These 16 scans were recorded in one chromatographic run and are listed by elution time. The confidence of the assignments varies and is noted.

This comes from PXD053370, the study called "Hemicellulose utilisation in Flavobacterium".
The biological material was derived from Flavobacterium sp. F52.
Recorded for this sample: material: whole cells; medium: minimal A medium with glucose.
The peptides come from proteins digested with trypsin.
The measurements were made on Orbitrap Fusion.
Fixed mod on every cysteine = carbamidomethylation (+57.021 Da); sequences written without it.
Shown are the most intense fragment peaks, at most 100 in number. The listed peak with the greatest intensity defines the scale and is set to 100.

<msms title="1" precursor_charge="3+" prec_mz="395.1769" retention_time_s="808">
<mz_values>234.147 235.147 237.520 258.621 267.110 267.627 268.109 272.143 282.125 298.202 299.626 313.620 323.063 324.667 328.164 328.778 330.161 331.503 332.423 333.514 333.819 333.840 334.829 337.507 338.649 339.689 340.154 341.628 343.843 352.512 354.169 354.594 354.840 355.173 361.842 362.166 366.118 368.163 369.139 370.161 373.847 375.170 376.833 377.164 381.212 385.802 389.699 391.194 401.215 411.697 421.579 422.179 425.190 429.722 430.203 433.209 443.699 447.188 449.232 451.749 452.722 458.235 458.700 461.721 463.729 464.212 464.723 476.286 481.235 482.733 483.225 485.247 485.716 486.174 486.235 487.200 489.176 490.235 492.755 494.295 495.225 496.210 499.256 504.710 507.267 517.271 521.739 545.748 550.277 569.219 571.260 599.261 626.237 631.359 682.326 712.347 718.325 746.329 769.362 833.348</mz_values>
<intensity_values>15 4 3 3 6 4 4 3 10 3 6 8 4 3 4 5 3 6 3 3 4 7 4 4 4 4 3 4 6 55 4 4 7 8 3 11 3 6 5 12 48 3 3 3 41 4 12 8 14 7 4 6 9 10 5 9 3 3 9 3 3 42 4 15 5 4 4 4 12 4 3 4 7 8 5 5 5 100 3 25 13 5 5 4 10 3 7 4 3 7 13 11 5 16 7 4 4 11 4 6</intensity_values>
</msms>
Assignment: GM(ox)GGSM(ox)HIFSK (high)
Calculated monoisotopic mass: 1182.5162 Da
Observed mass: 1182.509 Da
Ions assigned: y2 (234.147), y3 (381.212), y4 (494.295), y5 (631.359), y6^2 (389.699), y7^2 (433.209), y8^2 (461.721), y9^2 (490.235), y4-18 (476.286), y7-64^2 (401.215), y8-64^2 (429.722), y8-18^2 (452.722), y9-64^2 (458.235), y9-18^2 (481.235), b6-64 (489.176), b7-64 (626.237), parent-64^3 (373.847), internal HIFS (485.247)

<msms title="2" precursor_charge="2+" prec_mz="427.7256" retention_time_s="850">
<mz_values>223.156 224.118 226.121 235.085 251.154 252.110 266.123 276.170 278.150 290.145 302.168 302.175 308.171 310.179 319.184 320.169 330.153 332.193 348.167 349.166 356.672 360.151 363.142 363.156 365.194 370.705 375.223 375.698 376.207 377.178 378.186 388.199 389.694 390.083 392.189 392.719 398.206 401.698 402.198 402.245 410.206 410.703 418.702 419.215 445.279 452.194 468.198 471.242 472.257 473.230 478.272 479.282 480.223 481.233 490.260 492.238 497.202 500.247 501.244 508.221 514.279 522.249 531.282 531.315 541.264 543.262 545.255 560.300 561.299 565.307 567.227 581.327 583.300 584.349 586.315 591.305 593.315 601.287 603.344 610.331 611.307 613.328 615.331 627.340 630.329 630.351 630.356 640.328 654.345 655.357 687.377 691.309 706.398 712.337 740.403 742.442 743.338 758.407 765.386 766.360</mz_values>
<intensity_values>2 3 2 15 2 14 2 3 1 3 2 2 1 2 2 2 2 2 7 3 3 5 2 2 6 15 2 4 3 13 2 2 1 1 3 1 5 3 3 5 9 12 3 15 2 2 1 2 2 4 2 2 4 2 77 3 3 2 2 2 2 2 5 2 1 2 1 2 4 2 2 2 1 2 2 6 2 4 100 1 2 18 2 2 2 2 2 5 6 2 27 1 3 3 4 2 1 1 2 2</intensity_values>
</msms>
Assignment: NHILSDR (high)
Calculated monoisotopic mass: 853.4406 Da
Observed mass: 853.437 Da
Ions assigned: y2 (290.145), y3 (377.178), y4 (490.260), y5 (603.344), y5^2 (302.175), y6 (740.403), y6^2 (370.705), b2 (252.110), b3 (365.194), b4 (478.272), b5 (565.307), y3-17 (360.151), y4-17 (473.230), y5-17 (586.315), b2-17 (235.085), b3-17 (348.167), parent-17^2 (419.215)

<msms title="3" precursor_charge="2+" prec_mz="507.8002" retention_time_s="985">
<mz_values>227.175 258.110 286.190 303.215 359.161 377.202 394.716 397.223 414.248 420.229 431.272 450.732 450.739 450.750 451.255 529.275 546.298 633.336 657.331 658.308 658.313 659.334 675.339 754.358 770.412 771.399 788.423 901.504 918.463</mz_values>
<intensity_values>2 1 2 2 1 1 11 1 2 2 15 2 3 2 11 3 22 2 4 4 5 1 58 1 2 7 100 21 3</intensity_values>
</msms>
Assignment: LLLEDQKR (fairly high); else IILEDQKR (very low)
The sequence fits with Ile and with Leu.
Calculated monoisotopic mass: 1013.5869 Da
Observed mass: 1013.586 Da
Ions assigned (top candidate): y2 (303.215), y3 (431.272), y4 (546.298), y5 (675.339), y6 (788.423), y6^2 (394.716), y7 (901.504), y7^2 (451.255), b2 (227.175), y2-17 (286.190), y3-17 (414.248), y4-17 (529.275), y5-18 (657.331), y5-17 (658.313), y6-18 (770.412), y6-17 (771.399)

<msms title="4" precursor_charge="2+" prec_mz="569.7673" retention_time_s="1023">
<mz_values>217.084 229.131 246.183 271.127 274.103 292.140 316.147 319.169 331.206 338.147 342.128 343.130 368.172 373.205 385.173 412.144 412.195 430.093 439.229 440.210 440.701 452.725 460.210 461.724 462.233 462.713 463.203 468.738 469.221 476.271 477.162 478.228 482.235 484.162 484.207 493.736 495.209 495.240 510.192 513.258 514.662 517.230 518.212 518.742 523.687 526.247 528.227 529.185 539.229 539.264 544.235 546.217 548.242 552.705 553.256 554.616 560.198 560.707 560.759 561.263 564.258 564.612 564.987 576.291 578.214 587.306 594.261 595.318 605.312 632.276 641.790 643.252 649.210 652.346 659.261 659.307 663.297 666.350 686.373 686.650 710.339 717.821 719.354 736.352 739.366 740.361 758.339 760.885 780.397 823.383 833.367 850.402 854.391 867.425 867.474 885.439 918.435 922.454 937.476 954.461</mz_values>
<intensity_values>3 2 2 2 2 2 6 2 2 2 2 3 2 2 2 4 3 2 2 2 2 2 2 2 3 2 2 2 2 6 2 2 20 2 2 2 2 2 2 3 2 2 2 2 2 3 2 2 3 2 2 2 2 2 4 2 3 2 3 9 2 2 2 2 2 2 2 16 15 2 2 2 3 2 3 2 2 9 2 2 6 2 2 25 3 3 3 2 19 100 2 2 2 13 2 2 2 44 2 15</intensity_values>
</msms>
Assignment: SEVSMEETVK (high)
Calculated monoisotopic mass: 1137.5224 Da
Observed mass: 1137.520 Da
Ions assigned: y2 (246.183), y4 (476.271), y5 (605.312), y6 (736.352), y7 (823.383), y7^2 (412.195), y8 (922.454), y8^2 (461.724), y9^2 (526.247), b2 (217.084), b3 (316.147), y5-18 (587.306), y8-18^2 (452.725), b4-18 (385.173), parent-18^2 (560.759), parent-17^2 (561.263), internal SMEE (477.162)

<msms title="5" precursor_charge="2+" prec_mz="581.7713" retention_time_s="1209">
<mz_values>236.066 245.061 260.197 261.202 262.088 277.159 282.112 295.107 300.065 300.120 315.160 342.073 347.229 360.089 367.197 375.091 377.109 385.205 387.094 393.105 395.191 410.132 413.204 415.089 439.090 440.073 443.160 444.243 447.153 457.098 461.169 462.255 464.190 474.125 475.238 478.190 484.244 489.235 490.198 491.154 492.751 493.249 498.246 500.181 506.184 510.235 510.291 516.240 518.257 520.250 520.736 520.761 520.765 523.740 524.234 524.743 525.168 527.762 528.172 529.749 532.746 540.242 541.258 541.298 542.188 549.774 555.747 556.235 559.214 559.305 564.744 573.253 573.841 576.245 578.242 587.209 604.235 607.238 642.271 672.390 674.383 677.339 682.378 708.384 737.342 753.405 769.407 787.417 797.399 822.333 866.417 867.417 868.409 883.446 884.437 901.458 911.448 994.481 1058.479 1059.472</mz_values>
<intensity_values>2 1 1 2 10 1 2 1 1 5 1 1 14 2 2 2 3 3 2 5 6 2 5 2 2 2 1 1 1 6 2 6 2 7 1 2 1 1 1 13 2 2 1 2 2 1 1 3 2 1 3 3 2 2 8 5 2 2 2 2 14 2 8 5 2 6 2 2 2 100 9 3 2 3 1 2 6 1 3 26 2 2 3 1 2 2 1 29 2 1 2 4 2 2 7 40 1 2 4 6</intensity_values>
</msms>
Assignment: NM(ox)NDLPDSIK (medium); else NM(ox)NDLPDSLK (very low)
The sequence fits with Ile and with Leu.
Observed mass: 1161.528 Da
Ions assigned (top candidate): y2 (260.197), y3 (347.229), y4 (462.255), y5 (559.305), y6 (672.390), y7 (787.417), y8 (901.458), y9^2 (524.743), b2 (262.088), b4 (491.154), b5 (604.235), y4-18 (444.243), y5-18 (541.298), y7-18 (769.407), y7-18^2 (385.205), y8-18 (883.446), y8-17 (884.437), y9-64^2 (492.751), y9-17^2 (516.240), b2-17 (245.061), b4-17 (474.125), b5-64 (540.242), b5-17 (587.209), a5 (576.245), parent-64^2 (549.774), parent-17^2 (573.253), internal PDS (300.120), internal M(ox)ND (377.109), internal LPDS (413.204), internal M(ox)NDL (490.198), y9-64^2 13C (493.249)

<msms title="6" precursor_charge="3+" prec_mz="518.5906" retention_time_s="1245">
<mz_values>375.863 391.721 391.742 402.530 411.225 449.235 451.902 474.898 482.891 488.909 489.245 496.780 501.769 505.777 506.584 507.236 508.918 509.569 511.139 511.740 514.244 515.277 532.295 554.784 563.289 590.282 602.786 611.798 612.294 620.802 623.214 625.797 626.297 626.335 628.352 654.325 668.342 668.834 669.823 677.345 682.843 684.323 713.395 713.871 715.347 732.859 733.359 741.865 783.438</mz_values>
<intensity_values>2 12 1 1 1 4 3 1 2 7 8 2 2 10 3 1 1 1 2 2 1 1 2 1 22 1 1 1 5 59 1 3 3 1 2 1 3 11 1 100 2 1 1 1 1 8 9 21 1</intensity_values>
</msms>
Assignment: AEIDDIDHLSNRR (high)
Calculated monoisotopic mass: 1552.7594 Da
Observed mass: 1552.750 Da
Ions assigned: y4 (532.295), y6^2 (391.721), y7^2 (449.235), y8^2 (505.777), y9^2 (563.289), y10^2 (620.802), y11^2 (677.345), y11^3 (451.902), y12^2 (741.865), b9^2 (511.740), y5-17 (628.352), y10-18^2 (611.798), y10-17^2 (612.294), y11-18^2 (668.342), y11-17^2 (668.834), y12-18^2 (732.859), y12-18^2 13C (733.359)

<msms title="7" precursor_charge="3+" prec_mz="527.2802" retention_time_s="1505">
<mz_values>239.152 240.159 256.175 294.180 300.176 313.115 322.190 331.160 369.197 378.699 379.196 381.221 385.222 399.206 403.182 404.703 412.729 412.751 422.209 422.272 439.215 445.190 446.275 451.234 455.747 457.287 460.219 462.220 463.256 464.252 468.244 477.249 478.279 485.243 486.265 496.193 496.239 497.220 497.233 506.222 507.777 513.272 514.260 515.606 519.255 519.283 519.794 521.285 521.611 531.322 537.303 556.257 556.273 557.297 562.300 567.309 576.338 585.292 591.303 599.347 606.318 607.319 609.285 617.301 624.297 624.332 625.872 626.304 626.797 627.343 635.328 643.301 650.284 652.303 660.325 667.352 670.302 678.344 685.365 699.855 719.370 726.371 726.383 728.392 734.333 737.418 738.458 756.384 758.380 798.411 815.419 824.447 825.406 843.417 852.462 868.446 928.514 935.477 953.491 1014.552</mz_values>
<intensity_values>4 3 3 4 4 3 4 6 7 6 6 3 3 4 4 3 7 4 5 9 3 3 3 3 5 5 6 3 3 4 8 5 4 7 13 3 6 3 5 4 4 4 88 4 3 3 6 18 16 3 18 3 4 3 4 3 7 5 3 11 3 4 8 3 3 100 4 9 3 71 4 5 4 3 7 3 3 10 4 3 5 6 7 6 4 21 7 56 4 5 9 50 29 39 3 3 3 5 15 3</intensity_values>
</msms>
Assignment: NGVLDKETVDKSFK (low); else VREEIDSLSEKFK (very low)
Different peptides fit this precursor.
Observed mass: 1578.819 Da
Ions assigned (top candidate): y2 (294.180), y5 (624.332), y7 (824.447), y7^2 (412.729), y8 (953.491), y8^2 (477.249), b6 (627.343), b7 (756.384), b7^2 (378.699), y5-18 (606.318), y8-18 (935.477), y8-18^2 (468.244), b11-18^2 (591.303), a6 (599.347), a7 (728.392), internal DKS (331.160), internal ETVD (445.190)

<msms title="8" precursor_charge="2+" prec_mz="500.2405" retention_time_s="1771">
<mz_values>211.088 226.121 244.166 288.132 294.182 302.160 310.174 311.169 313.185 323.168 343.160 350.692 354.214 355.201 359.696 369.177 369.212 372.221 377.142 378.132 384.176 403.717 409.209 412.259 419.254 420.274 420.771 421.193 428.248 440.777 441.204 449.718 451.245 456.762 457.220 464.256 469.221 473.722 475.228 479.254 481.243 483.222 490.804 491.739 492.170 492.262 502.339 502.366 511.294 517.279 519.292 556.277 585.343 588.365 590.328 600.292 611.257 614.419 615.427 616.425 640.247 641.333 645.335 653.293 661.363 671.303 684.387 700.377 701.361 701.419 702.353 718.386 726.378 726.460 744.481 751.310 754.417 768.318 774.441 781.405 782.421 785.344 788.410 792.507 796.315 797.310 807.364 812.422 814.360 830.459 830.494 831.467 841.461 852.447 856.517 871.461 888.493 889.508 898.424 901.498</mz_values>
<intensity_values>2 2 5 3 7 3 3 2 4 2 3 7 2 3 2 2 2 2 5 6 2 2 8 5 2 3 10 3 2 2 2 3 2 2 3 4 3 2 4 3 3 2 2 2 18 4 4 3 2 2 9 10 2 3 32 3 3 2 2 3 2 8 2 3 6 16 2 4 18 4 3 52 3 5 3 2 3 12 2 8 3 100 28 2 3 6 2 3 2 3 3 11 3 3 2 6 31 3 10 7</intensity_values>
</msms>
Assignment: TLNDFDFK (high)
Calculated monoisotopic mass: 998.4709 Da
Observed mass: 998.466 Da
Ions assigned: y2 (294.182), y3 (409.209), y4 (556.277), y5 (671.303), y6 (785.344), y7 (898.424), y7^2 (449.718), y5-18 (653.293), y6-17 (768.318), y6-18^2 (384.176), y7-17^2 (441.204), b3-18 (311.169), internal LND (343.160), internal NDF (377.142), internal DFD (378.132), internal NDFD (492.170)

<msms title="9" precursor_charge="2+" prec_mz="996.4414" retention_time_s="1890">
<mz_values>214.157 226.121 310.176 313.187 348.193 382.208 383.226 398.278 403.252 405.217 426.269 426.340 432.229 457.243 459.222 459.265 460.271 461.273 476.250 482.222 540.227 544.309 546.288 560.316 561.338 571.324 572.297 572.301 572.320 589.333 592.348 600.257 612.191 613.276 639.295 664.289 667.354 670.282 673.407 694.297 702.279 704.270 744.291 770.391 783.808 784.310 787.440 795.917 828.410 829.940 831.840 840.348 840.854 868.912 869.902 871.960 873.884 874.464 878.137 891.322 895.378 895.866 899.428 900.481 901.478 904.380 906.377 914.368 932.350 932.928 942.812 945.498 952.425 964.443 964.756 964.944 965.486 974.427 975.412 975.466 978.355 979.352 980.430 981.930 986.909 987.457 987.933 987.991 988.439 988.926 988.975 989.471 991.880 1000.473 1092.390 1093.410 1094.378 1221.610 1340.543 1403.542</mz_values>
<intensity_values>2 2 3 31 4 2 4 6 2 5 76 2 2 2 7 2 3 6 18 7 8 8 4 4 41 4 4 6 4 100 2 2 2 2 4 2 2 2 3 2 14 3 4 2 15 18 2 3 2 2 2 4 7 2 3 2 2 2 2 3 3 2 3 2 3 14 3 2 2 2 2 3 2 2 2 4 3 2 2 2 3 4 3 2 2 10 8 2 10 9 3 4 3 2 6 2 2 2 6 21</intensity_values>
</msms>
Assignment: ALQLYPDVNSM(ox)M(ox)DGDYK (high)
Calculated monoisotopic mass: 1990.8652 Da
Observed mass: 1990.868 Da
Ions assigned: y2 (310.176), y4 (482.222), y6 (744.291), y7 (891.322), y8 (978.355), y9 (1092.390), y12 (1403.542), y12^2 (702.279), y13^2 (783.808), y14^2 (840.348), y15^2 (904.380), b3 (313.187), b4 (426.269), b5 (589.333), b8 (900.481), y14-17^2 (831.840), y15-18^2 (895.378), y15-17^2 (895.866), b5-18 (571.324), b5-17 (572.301), a4 (398.278), a5 (561.338), parent-64^2 (964.443), parent-17^2 (987.933), y13^2 13C (784.310), y14^2 13C (840.854), parent-64^2 13C (964.944), y8 13C (979.352), parent-17^2 13C (988.439)

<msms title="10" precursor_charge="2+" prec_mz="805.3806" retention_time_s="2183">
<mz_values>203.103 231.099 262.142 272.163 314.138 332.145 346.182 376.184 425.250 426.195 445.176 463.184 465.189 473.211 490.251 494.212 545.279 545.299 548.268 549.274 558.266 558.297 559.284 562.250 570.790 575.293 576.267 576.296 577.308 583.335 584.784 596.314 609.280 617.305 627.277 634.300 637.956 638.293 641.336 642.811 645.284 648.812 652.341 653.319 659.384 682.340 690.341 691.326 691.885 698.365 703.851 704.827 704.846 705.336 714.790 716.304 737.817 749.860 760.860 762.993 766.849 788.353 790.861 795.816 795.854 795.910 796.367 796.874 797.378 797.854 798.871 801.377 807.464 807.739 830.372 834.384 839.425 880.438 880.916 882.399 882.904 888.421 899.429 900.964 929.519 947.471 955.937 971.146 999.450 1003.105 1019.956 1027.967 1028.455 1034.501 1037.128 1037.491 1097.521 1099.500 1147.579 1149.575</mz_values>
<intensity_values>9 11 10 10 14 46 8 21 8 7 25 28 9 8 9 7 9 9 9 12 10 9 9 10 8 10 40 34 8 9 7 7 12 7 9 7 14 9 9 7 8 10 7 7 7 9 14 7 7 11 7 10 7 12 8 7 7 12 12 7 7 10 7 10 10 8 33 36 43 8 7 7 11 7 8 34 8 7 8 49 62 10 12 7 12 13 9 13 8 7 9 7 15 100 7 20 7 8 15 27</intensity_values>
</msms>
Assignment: TETMISLEESINDK (high)
Calculated monoisotopic mass: 1608.7553 Da
Observed mass: 1608.747 Da
Ions assigned: y2 (262.142), y3 (376.184), y5 (576.296), y6 (705.336), y7 (834.384), y8 (947.471), y9 (1034.501), y10 (1147.579), y12^2 (690.341), b2 (231.099), b3 (332.145), b4 (463.184), b5 (576.267), y5-18 (558.297), b3-18 (314.138), b4-18 (445.176), b5-18 (558.266), b6-18 (645.284), a2 (203.103), parent-18^2 (796.367), parent-17^2 (796.874), internal TMI (346.182), parent-17^2 13C (797.378)

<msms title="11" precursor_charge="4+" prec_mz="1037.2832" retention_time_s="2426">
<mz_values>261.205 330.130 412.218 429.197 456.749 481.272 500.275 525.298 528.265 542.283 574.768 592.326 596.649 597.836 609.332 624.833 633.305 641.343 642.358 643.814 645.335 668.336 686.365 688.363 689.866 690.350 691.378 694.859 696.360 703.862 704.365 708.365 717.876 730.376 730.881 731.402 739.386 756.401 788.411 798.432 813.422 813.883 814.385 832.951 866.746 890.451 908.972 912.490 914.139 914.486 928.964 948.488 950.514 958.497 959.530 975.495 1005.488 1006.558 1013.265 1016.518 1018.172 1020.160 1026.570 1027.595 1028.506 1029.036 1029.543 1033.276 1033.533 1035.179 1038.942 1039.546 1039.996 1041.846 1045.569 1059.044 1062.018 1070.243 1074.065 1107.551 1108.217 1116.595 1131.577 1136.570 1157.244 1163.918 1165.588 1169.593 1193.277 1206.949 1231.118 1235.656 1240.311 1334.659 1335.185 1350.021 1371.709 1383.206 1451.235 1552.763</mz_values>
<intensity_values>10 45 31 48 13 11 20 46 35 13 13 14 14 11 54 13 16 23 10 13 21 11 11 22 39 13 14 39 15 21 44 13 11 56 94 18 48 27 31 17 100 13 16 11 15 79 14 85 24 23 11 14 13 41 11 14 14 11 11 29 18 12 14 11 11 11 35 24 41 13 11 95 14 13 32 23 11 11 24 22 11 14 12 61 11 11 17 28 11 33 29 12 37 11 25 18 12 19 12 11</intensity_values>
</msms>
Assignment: VDDVVIVSGHNLGTAPIEDAINEHPAVAESAIVGFPHDIK (fairly high)
Calculated monoisotopic mass: 4145.1069 Da
Observed mass: 4145.104 Da
Ions assigned: y5 (609.332), y6 (756.401), y7 (813.422), y8 (912.490), y8^2 (456.749), y11^2 (592.326), y17^3 (596.649), y22^2 (1165.588), y25^2 (1335.185), y25^3 (890.451), y26^3 (914.139), y35^3 (1206.949), b3 (330.130), b4 (429.197), b5 (528.265), b6 (641.343), b12^2 (624.833), b14^2 (703.862), b15^2 (739.386), b18^2 (908.972), b14-18^2 (694.859), b15-18^2 (730.376), b15-17^2 (730.881), b31-17^2 (1552.763)

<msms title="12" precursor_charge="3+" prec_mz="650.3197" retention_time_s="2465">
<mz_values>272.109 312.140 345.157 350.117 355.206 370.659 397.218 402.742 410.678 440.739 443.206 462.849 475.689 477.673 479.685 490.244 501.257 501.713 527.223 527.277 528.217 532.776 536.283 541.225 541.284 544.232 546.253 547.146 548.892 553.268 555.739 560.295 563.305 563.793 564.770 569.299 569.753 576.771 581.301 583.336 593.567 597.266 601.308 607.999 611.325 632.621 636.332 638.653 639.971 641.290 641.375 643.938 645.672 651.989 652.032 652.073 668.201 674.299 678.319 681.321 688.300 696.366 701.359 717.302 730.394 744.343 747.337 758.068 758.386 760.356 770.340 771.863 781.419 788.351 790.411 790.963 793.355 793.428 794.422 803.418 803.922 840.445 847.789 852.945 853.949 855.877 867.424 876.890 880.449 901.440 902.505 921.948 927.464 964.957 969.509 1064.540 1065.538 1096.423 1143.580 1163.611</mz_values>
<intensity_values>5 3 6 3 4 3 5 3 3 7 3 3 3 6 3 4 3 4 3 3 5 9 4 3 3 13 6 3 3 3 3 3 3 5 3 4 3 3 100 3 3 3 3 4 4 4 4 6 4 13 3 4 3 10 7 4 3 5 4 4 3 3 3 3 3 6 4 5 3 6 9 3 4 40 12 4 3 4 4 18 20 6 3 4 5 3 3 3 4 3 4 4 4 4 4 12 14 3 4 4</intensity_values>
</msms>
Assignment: QHMFPFPPSSPSMALFK (fairly high)
Calculated monoisotopic mass: 1947.9375 Da
Observed mass: 1947.937 Da
Ions assigned: y6 (696.366), y7 (793.428), y7^2 (397.218), y8 (880.449), y8^2 (440.739), y10 (1064.540), y10^2 (532.776), y11^2 (581.301), b4 (544.232), b5 (641.290), b6 (788.351), b7^2 (443.206), y11-18 (1143.580), b5-18^2 (312.140), b6-18 (770.340), b10-18^2 (569.753), a6 (760.356), y10 13C (1065.538)

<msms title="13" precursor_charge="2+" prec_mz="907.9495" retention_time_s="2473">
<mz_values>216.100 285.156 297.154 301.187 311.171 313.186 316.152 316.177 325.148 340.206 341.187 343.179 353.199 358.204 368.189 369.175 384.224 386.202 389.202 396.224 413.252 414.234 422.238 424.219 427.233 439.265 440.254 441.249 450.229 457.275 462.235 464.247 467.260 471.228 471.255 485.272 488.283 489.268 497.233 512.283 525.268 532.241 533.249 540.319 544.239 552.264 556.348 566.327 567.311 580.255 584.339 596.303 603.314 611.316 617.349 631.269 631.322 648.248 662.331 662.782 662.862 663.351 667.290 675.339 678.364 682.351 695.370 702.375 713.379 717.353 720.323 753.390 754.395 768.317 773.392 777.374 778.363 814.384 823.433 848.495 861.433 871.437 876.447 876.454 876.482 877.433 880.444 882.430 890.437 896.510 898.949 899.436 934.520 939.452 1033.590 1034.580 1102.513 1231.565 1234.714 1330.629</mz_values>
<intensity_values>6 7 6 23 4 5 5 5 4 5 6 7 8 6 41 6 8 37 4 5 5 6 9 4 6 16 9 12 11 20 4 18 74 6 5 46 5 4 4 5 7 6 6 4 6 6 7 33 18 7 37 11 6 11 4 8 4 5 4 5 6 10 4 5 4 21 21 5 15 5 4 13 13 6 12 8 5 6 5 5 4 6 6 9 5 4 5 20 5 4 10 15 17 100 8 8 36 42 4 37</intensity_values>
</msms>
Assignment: GLNTVVEYGEAAFYGPK (high)
Calculated monoisotopic mass: 1813.8887 Da
Observed mass: 1813.884 Da
Ions assigned: y3 (301.187), y4 (464.247), y5 (611.316), y6 (682.351), y7 (753.390), y8 (882.430), y9 (939.452), y10 (1102.513), y11 (1231.565), y12 (1330.629), b3 (285.156), b4 (386.202), b5 (485.272), b6 (584.339), b7 (713.379), b8 (876.447), y15-17^2 (814.384), b4-18 (368.189), b4-17 (369.175), b5-18 (467.260), b6-18 (566.327), b6-17 (567.311), b7-18 (695.370), a4 (358.204), a5 (457.275), parent-18^2 (898.949), parent-17^2 (899.436), internal NTVV (414.234)

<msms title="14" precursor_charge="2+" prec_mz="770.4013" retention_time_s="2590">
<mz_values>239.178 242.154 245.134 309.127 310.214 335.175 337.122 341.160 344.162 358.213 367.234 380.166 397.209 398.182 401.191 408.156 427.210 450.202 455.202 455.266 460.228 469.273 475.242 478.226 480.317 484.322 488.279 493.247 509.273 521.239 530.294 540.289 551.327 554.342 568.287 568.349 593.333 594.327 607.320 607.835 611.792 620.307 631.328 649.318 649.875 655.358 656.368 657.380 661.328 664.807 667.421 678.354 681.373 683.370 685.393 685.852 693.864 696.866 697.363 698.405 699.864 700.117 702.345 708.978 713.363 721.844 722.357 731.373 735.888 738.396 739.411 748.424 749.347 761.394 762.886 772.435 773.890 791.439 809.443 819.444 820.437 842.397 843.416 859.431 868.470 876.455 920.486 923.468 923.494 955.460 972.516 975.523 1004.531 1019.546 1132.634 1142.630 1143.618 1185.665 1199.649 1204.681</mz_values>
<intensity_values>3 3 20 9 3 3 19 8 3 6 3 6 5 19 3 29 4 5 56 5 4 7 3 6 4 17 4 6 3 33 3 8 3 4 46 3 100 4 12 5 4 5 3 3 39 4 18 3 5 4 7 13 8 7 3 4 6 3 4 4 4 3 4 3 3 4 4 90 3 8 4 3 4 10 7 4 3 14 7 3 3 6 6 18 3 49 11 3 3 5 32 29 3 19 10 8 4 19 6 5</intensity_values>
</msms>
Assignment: (ac)-MYAIVEIAGQQFK (fairly high)
Calculated monoisotopic mass: 1538.7803 Da
Observed mass: 1538.788 Da
Ions assigned: y5 (607.320), y6 (678.354), y7 (791.439), y8 (920.486), y9 (1019.546), y10 (1132.634), b2 (337.122), b3 (408.156), b4 (521.239), b5 (620.307), b6 (749.347), y6-17 (661.328), y11-18 (1185.665), y11-18^2 (593.333), a2 (309.127), a3 (380.166), a4 (493.247), parent-18^2 (761.394)

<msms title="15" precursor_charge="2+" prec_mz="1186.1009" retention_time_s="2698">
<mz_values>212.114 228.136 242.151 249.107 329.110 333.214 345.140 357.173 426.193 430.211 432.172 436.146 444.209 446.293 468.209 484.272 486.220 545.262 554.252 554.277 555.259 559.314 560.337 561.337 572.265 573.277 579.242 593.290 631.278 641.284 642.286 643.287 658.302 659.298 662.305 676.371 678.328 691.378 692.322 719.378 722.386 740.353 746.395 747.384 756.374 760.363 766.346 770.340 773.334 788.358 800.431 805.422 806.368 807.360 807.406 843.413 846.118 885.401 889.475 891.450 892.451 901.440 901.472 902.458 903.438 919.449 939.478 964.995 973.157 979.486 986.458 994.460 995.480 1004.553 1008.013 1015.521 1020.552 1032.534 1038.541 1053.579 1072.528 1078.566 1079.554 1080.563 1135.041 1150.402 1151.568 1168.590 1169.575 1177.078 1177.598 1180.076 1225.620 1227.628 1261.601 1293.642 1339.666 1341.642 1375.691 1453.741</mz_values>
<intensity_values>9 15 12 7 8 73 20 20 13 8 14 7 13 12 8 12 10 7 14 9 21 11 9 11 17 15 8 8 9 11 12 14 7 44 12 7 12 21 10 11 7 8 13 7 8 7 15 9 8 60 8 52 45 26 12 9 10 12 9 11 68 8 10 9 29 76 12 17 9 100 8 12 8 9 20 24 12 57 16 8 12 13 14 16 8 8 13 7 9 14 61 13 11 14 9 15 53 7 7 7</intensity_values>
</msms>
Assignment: NIESQSFLINFVSSNMNLSVK (high)
Calculated monoisotopic mass: 2370.1889 Da
Observed mass: 2370.187 Da
Ions assigned: y3 (333.214), y4 (446.293), y5 (560.337), y6 (691.378), y7 (805.422), y8 (892.451), y9 (979.486), y11 (1225.620), y12 (1339.666), y18^2 (1008.013), y19^2 (1072.528), b2 (228.136), b3 (357.173), b4 (444.209), b5 (572.265), b6 (659.298), b7 (806.368), b8 (919.449), b9 (1032.534), b11 (1293.642), b4-18 (426.193), b5-18 (554.252), b6-18 (641.284), b7-18 (788.358), b8-18 (901.440), b12-17 (1375.691), a8 (891.450), parent-17^2 (1177.598), internal ESQ (345.140), internal ESQS (432.172)

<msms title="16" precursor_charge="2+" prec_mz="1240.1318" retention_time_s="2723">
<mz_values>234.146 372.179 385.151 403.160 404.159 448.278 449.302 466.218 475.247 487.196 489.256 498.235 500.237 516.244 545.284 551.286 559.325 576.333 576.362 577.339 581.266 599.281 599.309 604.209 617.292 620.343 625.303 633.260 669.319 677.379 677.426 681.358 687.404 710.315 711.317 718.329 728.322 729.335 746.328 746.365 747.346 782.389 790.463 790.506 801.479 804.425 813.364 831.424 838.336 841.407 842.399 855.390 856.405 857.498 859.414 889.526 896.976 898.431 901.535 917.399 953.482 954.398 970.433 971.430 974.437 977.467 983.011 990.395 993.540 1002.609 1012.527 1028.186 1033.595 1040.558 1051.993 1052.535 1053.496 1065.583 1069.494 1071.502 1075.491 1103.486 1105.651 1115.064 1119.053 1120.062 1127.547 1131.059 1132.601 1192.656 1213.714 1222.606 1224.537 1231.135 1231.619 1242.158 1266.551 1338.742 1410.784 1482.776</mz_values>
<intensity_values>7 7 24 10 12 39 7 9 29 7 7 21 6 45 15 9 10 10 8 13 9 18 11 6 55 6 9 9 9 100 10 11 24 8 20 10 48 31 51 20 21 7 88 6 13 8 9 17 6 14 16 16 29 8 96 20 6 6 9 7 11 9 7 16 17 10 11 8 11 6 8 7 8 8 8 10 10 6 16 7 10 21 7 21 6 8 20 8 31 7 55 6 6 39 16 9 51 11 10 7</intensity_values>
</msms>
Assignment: ESWLTEIDEYPNLVITQTLSK (high)
Calculated monoisotopic mass: 2478.2530 Da
Observed mass: 2478.249 Da
Ions assigned: y2 (234.146), y4 (448.278), y5 (576.333), y6 (677.379), y7 (790.463), y8 (889.526), y9 (1002.609), y11 (1213.714), b3 (403.160), b4 (516.244), b5 (617.292), b6 (746.328), b7 (859.414), b8 (974.437), b9 (1103.486), b10 (1266.551), b3-18 (385.151), b4-18 (498.235), b5-18 (599.281), b6-18 (728.322), b7-18 (841.407), a7 (831.424), a9 (1075.491), parent-18^2 (1231.135), parent-17^2 (1231.619)